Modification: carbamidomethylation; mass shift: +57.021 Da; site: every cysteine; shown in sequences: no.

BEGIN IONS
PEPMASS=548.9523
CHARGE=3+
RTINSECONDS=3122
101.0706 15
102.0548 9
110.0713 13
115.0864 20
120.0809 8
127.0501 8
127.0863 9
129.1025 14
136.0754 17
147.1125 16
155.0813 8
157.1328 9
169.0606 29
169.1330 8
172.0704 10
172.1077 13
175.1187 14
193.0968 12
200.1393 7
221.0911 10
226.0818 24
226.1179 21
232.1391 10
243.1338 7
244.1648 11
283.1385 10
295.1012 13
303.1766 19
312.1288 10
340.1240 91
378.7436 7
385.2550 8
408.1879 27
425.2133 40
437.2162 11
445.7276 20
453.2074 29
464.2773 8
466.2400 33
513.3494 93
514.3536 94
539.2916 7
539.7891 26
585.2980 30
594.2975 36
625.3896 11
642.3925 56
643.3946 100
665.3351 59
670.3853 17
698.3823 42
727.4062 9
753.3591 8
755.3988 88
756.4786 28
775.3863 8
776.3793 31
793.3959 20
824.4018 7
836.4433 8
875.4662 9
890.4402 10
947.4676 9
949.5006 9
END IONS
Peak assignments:
* 175.1187 = y1 +R
* 232.1391 = y2 +G
* 303.1766 = y3 +A
* 466.2400 = y4 +Y
* 594.2975 = y5 +Q
* 665.3351 = y6 +A
* 793.3959 = y7 +Q
* 890.4402 = y8 +P
* 445.7276 = y8^2
* 947.4676 = y9 +G
* 585.2980 = b5
* 698.3823 = b6 +L
* 755.3988 = b7 +G
* 437.2162 = y8-NH3^2
* 127.0863 = b2-NH3^2
* 670.3853 = a6
* 727.4062 = a7
* 283.1385 = int(GPQ)
* 425.2133 = int(PQAQ)
* 101.0706 = Q immonium
* 102.0548 = E immonium
* 136.0754 = Y immonium
Best match: RIEEGLGPQAQYAGR (secure, 99%)
PTMs: none; Molecular formula: C70H113N23O23; Precursor error: -1.8 ppm; Explained intensity: 36%; Neutral mass: 1643.835 Da; Specificity: one end was not made by the enzyme; Order not fixed by the main ion series: R1-G5

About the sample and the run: Proteins were subjected to digestion with trypsin. The fragmentation method was HCD, and the measurements were made on Orbitrap Exploris 480.